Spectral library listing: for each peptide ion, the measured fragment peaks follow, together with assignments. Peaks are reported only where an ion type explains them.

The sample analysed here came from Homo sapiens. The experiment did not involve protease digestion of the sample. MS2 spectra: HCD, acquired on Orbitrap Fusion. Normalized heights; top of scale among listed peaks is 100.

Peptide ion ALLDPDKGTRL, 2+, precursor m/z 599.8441
86.096: 39 L/I immonium
157.133: 54 a2
185.092: 4 int(DP-CO)
185.128: 36 b2
201.123: 3 int(LD-CO)
213.087: 6 int(DP)
229.119: 4 int(LD)
244.129: 3 int(DK)
298.213: 5 b3
341.182: 3 int(PDK)
342.202: 4 int(LLD)
345.201: 3 y6²⁺
393.727: 40 y7²⁺
413.240: 8 b4
446.272: 15 y4
451.240: 11 y8²⁺
507.783: 17 y9²⁺
557.342: 6 y5-NH3
564.325: 7 y10²⁺
574.367: 46 y5
689.393: 14 y6
769.418: 8 y7-NH3
786.446: 100 y7
901.473: 26 y8
1014.556: 17 y9
Estimated confidence: 99%

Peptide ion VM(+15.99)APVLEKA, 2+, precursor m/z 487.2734
84.081: 54 K-NH3 immonium
86.096: 43 L/I immonium
183.113: 24 b2-CH4SO
201.123: 9 y2-NH3
218.150: 34 y2
247.111: 61 b2
268.166: 16 int(APV)
310.213: 16 int(PVL)
318.149: 33 b3
329.182: 12 y3-H2O
347.193: 15 y3
381.250: 9 int(APVL)
437.739: 10 y8²⁺
439.256: 19 int(PVLE)
442.267: 11 y4-H2O
455.274: 16 prec-CH4SO²⁺
460.277: 18 y4
638.388: 11 y6-H2O
656.398: 61 y6
727.435: 100 y7
756.396: 15 b7
874.471: 17 y8
Estimated confidence: 99%

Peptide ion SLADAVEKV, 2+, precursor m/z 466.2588
84.081: 7 K-NH3 immonium
86.096: 22 L/I immonium
118.086: 4 y1
143.118: 3 int(AV-CO)
159.076: 2 int(AD-CO)
171.113: 2 int(AV)
173.128: 100 a2
187.071: 8 int(AD)
201.124: 39 b2
229.118: 2 int(VE)
229.155: 2 y2-NH3
240.134: 16 int(EK-H2O)
246.181: 13 y2
258.109: 12 int(ADA)
258.145: 4 int(EK)
272.161: 5 b3
286.140: 2 int(DAV)
357.177: 3 int(ADAV)
357.214: 5 y3-H2O
375.224: 8 y3
387.188: 3 b4
407.720: 4 b8²⁺
457.254: 2 prec-H2O²⁺
458.225: 3 b5
474.292: 5 y4
545.330: 8 y5
557.293: 2 b6
660.357: 15 y6
686.336: 3 b7
713.382: 2 y7-H2O
731.393: 67 y7
814.430: 4 b8
Estimated confidence: 99%

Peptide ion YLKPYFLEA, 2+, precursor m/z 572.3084
84.045: 28 E-H2O immonium
84.081: 31 K-NH3 immonium
86.097: 82 L/I immonium
90.056: 24 y1
102.056: 33 E immonium
120.082: 100 F immonium
136.077: 70 Y immonium
201.089: 84 y2-H2O
219.100: 26 y2
233.131: 27 int(PY-CO)
243.136: 12 int(LE)
249.162: 42 a2
261.126: 40 int(PY)
277.157: 28 b2
408.196: 41 int(PYF)
463.268: 15 b7²⁺
521.282: 15 int(PYFL)
527.790: 83 b8²⁺
536.293: 12 int(KPYF)
650.326: 10 int(PYFLE)
739.374: 17 y6
812.443: 55 b6
867.470: 44 y7
925.528: 83 b7
1054.571: 9 b8
Estimated confidence: 98%